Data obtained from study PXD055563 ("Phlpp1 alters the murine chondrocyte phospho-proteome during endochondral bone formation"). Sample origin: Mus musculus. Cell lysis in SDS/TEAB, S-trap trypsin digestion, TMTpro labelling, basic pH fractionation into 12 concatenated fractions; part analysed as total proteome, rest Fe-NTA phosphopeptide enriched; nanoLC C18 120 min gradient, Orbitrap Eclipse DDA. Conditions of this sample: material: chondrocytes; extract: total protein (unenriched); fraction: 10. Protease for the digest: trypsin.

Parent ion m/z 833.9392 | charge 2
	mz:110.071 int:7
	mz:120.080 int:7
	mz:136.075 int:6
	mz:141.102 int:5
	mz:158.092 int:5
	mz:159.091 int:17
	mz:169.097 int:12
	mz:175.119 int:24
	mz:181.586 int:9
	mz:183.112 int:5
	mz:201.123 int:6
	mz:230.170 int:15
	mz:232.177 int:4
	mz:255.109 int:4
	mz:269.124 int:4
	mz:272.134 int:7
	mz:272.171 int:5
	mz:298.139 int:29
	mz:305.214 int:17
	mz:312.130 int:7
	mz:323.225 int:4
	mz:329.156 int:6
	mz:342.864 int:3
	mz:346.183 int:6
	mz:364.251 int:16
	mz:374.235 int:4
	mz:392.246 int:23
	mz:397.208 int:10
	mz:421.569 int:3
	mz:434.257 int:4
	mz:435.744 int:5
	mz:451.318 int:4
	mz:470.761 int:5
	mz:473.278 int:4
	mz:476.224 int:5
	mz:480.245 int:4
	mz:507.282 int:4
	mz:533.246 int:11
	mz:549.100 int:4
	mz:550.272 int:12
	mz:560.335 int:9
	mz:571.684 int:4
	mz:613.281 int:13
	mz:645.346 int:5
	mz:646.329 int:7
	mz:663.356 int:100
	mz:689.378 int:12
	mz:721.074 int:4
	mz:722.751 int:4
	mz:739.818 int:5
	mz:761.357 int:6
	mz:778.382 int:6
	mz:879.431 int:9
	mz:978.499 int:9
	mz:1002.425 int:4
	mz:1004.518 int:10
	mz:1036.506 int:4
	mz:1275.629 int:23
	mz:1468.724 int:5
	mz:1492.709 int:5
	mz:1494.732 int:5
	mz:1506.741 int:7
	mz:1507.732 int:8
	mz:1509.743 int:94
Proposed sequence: (tmtpro)-SPAEVTDIGFGNR (99%)
Mods: a TMTpro tag on the N-terminus
Calculated mass: 1665.8647 Da
Precursor mass error: -0.5 ppm
Intensity explained: 59%
Protein's organism: Mus musculus
Observed mass: 1665.864 Da
Identified fragments:
- Imm-F, 120.080
- int(PA-CO), 141.102
- y1-NH3, 158.092
- int(PA), 169.097
- y1, 175.119
- int(VT-H2O), 183.112
- int(VT), 201.123
- y2-NH3, 272.134
- int(PAE), 298.139
- whole tag, 305.214
- y3-NH3, 329.156
- y3, 346.183
- a1, 364.251
- b1, 392.246
- int(PAEV), 397.208
- y4-NH3, 476.224
- y5-NH3, 533.246
- y5, 550.272
- b3, 560.335
- int(PAEVTD), 613.281
- y6-NH3, 646.329
- y6, 663.356
- b4, 689.378
- y7-NH3, 761.357
- y7, 778.382
- y8, 879.431
- y9, 978.499
- b7, 1004.518
- y12, 1275.629